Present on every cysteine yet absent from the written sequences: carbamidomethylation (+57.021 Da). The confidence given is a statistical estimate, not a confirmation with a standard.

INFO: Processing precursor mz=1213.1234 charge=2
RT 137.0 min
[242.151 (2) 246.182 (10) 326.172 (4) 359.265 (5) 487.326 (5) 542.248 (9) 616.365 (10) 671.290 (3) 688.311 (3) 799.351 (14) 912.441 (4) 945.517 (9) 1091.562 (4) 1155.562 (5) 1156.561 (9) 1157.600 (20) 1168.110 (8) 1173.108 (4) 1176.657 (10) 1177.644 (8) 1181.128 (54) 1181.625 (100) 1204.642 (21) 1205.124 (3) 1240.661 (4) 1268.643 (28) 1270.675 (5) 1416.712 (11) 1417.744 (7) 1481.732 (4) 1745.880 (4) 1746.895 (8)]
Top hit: M(ox)RLTQGAFSFLPDLTDEQIVK, 0.90
Chemical formula: C108H173N27O34S | Explained intensity: 79% | Precursor neutral mass: 2424.232 Da | Residues whose order the peaks leave open: M1-S9, P12-D13, L14-D16, V20-K21
Annotated peaks: 246.182 [y2], 326.172 [int. LPD], 359.265 [y3], 487.326 [y4], 542.248 [int. PDLTD], 616.365 [y5], 671.290 [int. PDLTDE], 945.517 [y8], 1091.562 [b10-CH4SO], 1155.562 [b10], 1157.600 [y10], 1181.128 [p-CH4SO++], 1181.625 [p-CH4SO++ isotope], 1204.642 [b11-CH4SO], 1268.643 [b11], 1270.675 [y11], 1417.744 [y12], 1745.880 [b16-CH4SO], 1746.895 [b16-CH4SO isotope]

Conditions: Proteins were subjected to digestion with trypsin. MS/MS acquired on Q Exactive.